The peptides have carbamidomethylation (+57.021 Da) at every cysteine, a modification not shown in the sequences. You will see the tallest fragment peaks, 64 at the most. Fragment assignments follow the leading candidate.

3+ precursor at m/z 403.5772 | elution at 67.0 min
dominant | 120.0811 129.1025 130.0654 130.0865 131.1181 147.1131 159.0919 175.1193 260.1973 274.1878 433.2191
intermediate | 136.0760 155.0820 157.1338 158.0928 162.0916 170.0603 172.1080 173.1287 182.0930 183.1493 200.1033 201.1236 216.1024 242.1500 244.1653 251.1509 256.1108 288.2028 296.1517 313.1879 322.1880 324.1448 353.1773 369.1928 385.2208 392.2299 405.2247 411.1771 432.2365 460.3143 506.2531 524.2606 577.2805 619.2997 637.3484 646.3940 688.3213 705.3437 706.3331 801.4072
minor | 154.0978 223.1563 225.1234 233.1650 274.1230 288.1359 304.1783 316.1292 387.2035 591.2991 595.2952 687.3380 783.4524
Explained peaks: y1 +K (147.1131), y2 +L (260.1973), y4 +SI (460.3143), y5 +W (646.3940), y6 +H (783.4524), y6 2+ (392.2299), b2 +IQ (242.1500), b3 +A (313.1879), y1-H2O (129.1025), y1-NH3 (130.0865), b2-NH3 (225.1234), internal-ALH (322.1880), internal-WSI-H2O (369.1928), internal-WSI (387.2035), internal-HWS (411.1771), internal-LHWS (524.2606), imm W (159.0919)
Candidate: IQALHWSILK, probability 99%
Elemental formula: C58H93N15O13
Calculated monoisotopic mass: 1207.7077 Da
Error: +1.7 ppm
Share of listed intensity explained: 39%
Cleavages seen: 7 of 9
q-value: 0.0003
Protein match: Uncharacterized protein (TDE_2611, Q73JG4)
Protein positions: 327-336
Observed mass: 1207.710 Da
Residues the ladder does not order: I1-Q2, S7-I8

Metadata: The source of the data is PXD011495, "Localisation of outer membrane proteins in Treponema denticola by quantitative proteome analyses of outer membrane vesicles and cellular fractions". Sample from Treponema denticola ATCC 35405. The protease here was trypsin. Note that the data were acquired on Q Exactive with HCD fragmentation.